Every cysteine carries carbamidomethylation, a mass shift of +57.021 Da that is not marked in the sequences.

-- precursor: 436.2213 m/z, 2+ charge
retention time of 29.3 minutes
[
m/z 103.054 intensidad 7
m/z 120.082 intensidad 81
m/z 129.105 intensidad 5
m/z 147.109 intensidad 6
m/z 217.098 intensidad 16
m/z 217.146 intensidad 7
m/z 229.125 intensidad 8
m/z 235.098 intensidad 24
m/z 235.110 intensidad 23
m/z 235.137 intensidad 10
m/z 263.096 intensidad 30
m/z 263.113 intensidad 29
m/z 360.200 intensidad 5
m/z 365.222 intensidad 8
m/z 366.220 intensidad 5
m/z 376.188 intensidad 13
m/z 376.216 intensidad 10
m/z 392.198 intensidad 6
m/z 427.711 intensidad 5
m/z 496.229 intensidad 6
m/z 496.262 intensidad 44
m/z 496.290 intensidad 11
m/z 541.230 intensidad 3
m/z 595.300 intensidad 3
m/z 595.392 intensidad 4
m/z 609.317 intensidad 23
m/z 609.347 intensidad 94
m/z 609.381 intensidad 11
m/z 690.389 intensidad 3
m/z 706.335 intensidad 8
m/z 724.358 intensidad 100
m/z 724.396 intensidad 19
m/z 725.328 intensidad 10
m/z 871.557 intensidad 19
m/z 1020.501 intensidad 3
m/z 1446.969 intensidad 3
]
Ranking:
1. FDLMFAK (very strong, 98%)
Chemical formula: C42H62N8O10S
Monoisotopic mass: 870.4310 Da
Mass error: -3.3 ppm
Backbone bonds with an ion: 5 of 6
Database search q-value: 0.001
Precursor neutral mass: 870.428 Da
Residues whose order the peaks leave open: F5-A6
Interpreted peaks: 724.358: y6+; 609.347: y5+; 120.082: F immonium; 496.262: y4+; 235.110: a2+; 376.188: b3+; 725.328: b6+; 365.222: y3+; 427.711: parent-NH3++

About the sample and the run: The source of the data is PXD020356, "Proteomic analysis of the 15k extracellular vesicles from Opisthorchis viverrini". Organism(s): Opisthorchis viverrini. The sample: material: extracellular vesicles pelleting at 15,000 g (microvesicles); extract: EV cargo (luminal) proteins. Protease for the digest: trypsin. Acquisition was done on TripleTOF 6600.